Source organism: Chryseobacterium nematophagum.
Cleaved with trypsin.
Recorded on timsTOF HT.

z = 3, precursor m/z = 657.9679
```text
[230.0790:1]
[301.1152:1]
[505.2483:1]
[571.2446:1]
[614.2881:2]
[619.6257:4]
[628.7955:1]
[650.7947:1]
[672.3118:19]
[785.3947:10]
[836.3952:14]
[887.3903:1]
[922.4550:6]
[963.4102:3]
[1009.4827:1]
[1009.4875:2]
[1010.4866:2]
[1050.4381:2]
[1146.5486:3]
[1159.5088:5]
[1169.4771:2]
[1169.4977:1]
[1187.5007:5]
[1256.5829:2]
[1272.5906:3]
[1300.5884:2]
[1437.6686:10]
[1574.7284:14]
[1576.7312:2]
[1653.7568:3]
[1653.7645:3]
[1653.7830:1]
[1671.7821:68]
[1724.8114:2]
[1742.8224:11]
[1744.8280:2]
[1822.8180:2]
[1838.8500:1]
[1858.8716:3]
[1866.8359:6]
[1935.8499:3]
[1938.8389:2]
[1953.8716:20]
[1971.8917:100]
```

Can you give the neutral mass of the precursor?
1970.882 Da, from (m/z − 1.00728) × 3.

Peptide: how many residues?
Length: 16 residues.

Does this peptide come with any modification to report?
Negative.

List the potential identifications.
DNAPHYQHSHIGYNYR (99%)

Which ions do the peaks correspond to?
672.3118 y_5
785.3947 y_6
922.4550 y_7
1009.4827 y_8
505.2483 y_8++
1146.5486 y_9
1437.6686 y_11
1574.7284 y_12
1671.7821 y_13
836.3952 y_13++
1742.8224 y_14
619.6257 y_15+++
230.0790 b_2
301.1152 b_3
963.4102 b_8
1050.4381 b_9
1187.5007 b_10
1300.5884 b_11
650.7947 b_11++
628.7955 y_10-H2O++
1653.7645 y_13-H2O
1724.8114 y_14-H2O
1838.8500 y_15-H2O
1159.5088 a_10
1272.5906 a_11
1971.8917 parent